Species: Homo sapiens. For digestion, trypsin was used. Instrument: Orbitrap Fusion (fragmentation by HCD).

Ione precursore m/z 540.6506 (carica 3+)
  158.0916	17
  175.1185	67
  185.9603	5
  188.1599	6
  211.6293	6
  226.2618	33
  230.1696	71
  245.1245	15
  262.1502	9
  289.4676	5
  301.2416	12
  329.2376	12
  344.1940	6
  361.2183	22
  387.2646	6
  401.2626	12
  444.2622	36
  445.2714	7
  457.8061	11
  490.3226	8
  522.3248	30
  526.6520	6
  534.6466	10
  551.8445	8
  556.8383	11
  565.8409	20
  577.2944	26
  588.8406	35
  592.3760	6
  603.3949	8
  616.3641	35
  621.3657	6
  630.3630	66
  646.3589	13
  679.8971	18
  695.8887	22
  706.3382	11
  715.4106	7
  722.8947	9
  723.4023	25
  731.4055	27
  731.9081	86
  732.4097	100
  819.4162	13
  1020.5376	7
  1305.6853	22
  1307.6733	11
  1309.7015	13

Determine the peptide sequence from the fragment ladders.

Given a precursor m/z of 540.6506 and a charge of 3+, the neutral mass equals 1618.930 Da.

y-ion ladder, read starting at the C-terminus, from H2O plus a proton (19.018):
y1 175.1185: +156.1007 = R
y2 262.1502: +87.0317 = S
y3 361.2183: +99.0681 = V
y5 577.2944: +216.0761 = a gap that could be D + T, or E + S
y6 706.3382: +129.0438 = E
y7 819.4162: +113.0780 = L/I
The gap from the last y ion to the whole peptide (MH+) is 800.52, which corresponds to unidentified residues

b series, read from the N-terminus, beginning at a proton (1.007):
b1 329.2376: +328.2303 = V with the terminal +229.16
b2 444.2622: +115.0246 = D

Across the two ladders, b 444.2622 to the complement of y 819.4162: 357.27 = K(+229.16)

From these steps alone: (+229.16)-VDK(+229.16)LE{216.0761}VSR. L is written for L/I.

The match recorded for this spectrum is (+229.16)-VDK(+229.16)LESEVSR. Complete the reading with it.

SE weighs 216.075, for the gap of 216.0761.
The whole peptide comes to 1618.930 Da, against 1618.930 measured.

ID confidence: very high, 99%
Identified fragments: 158.0916 y1-NH3, 175.1185 y1, 230.1696 cleaved tag, 245.1245 y2-NH3, 262.1502 y2, 301.2416 a1, 329.2376 b1, 344.1940 y3-NH3, 361.2183 y3, 401.2626 b3 2+, 444.2622 b2, 457.8061 b4 2+, 522.3248 b5 2+, 534.6466 precursor-H2O 3+, 556.8383 b6-H2O 2+, 565.8409 b6 2+, 577.2944 y5, 588.8406 y8 2+, 630.3630 b7 2+, 646.3589 y9 2+, 679.8971 b8 2+, 706.3382 y6, 819.4162 y7